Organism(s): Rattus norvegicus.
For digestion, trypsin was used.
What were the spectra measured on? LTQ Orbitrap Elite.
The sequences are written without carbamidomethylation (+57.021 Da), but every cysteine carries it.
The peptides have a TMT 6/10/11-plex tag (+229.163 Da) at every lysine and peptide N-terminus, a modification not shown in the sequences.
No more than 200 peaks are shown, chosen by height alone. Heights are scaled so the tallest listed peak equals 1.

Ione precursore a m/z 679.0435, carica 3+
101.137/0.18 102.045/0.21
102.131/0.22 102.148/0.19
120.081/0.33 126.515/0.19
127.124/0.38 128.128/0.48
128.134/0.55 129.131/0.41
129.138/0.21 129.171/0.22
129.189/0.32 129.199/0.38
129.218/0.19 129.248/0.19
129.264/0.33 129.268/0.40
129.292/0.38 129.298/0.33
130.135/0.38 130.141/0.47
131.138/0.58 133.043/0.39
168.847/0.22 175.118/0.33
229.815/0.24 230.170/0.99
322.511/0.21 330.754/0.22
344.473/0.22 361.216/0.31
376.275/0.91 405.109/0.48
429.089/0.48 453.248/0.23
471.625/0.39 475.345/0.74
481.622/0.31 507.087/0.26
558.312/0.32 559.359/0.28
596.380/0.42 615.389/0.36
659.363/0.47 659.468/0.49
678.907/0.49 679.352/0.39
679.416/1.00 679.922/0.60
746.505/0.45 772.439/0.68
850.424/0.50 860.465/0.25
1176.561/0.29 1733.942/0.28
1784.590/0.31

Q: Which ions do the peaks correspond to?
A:
| m/z | ion |
|---|---|
| 376.28 | y1 +K |
| 475.35 | y2 +V |
| 659.47 | y4 +AL |
| 746.51 | y5 +S |
| 558.31 | b3 +EAQ |
| 659.36 | b4 +T |
| 772.44 | b5 +L |
| 1176.56 | b8 +CED |
| 405.11 | int. CED |
| 133.04 | Imm-C(cam) |
| 230.17 | whole tag |
| 127.12 | tag reporter |
| 128.13 | tag reporter |
| 128.13 | tag reporter |
| 129.13 | tag reporter |
| 129.14 | tag reporter |
| 130.14 | tag reporter |
| 130.14 | tag reporter |
| 131.14 | tag reporter |

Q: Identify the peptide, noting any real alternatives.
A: EAQTLCEDLSALVK [high, 99%]